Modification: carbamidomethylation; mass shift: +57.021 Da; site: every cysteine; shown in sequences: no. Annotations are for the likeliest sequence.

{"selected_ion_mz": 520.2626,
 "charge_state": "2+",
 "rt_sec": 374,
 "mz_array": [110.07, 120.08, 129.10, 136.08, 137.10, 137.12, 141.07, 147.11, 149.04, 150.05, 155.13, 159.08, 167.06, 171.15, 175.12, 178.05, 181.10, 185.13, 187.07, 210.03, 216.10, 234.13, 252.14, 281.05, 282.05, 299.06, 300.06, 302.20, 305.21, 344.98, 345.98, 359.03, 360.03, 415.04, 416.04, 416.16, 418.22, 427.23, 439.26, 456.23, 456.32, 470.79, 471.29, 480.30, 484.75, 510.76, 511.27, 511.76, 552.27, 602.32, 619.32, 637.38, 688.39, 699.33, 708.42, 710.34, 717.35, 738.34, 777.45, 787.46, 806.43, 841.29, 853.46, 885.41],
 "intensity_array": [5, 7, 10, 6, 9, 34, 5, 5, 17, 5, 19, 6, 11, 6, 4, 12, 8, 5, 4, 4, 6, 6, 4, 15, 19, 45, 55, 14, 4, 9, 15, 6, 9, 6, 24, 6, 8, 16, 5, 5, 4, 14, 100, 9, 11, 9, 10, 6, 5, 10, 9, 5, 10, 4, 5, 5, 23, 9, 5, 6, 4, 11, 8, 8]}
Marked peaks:
| m/z | ion |
|---|---|
| 110.07 | immonium H |
| 120.08 | immonium F |
| 136.08 | immonium Y |
| 137.12 | y1-H2O+ |
| 155.13 | y1+ |
| 159.08 | a2+ |
| 187.07 | b2+ |
| 302.20 | y2+ |
| 416.16 | int. DYH |
| 427.23 | y6++ |
| 439.26 | y3+ |
| 484.75 | y7++ |
| 511.27 | precursor-H2O++ |
| 511.76 | precursor-NH3++ |
| 552.27 | int. K(+8)DYH |
| 602.32 | y4+ |
| 699.33 | y5-H2O+ |
| 710.34 | a6+ |
| 717.35 | y5+ |
| 738.34 | b6+ |
| 853.46 | y6+ |
| 885.41 | b7+ |
Top hit: ADK(+8)DYHFK(+8) (prob. 99%)
Theoretical neutral mass: 1038.5105 Da
Mass error: +0.1 ppm
Share of listed intensity explained: 29%
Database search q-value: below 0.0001
Taxon: Homo sapiens
Measured neutral mass: 1038.511 Da
Order not shown by the fragments: none

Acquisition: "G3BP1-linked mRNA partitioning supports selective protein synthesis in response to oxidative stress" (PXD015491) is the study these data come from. The analysed material came from Homo sapiens. Sample conditions: strain: PC-3; material: cells; extract: streptavidin pull-down of APEX-biotinylated proteins; silac mix: light empty-vector APEX control and heavy APEX-G3BP1. For digestion, trypsin was used. Peptides were fragmented with HCD and the spectra were recorded on Orbitrap Fusion Lumos.